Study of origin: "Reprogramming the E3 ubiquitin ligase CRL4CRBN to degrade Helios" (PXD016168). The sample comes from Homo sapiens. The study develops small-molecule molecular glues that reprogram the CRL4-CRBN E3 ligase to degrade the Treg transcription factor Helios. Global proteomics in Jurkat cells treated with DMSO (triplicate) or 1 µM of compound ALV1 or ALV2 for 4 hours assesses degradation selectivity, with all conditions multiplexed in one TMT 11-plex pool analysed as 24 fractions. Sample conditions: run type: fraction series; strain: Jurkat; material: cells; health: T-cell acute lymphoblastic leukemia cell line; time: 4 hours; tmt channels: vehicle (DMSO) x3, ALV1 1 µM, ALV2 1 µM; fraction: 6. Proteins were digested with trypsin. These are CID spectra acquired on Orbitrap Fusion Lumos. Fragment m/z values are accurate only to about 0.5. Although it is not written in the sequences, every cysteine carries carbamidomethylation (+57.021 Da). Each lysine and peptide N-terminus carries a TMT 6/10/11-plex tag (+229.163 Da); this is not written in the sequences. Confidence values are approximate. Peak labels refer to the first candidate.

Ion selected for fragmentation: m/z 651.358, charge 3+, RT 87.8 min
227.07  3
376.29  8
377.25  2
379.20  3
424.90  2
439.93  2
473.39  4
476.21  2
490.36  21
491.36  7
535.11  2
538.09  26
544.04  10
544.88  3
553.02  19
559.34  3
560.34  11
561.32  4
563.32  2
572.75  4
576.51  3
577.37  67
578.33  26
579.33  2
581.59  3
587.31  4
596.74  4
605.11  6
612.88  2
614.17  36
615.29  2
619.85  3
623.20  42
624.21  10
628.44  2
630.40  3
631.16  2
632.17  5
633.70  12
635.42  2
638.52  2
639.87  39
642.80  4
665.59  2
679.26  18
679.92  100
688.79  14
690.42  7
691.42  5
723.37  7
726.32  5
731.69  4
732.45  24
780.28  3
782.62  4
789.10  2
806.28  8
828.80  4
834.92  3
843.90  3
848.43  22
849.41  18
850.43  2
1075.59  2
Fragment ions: y1 +K (376.29) | y2 +N (490.36) | y3 +S (577.37) | y4 +L (690.42) | y6^2 +ST (439.93) | y8^2 +PE (553.02) | y10^2 +PQ (665.59) | b2 +M[+15.9949]V (476.21) | b5 +FPQ (848.43) | b7^2 +PE (538.09) | b10^2 +STL (688.79) | y3-H2O (559.34) | y3-NH3 (560.34) | y8-H2O^2 (544.04) | b10-H2O^2 (679.26) | b3 or b9-H2O^2 (623.20) | y2+i (491.36) | y3-NH3+i (561.32) | y3+i (578.33)
ID: M[+15.9949]VFPQPESTLSNK
Assignment confidence: firm
Modifications: oxidation on M1
Chemical formula: C81[13C]8H144N18[15N]2O26S
Share of listed intensity explained: 46%
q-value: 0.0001
Protein match: PHD finger protein 20-like protein 1 (PHF20L1, A8MW92)
Location: 250-262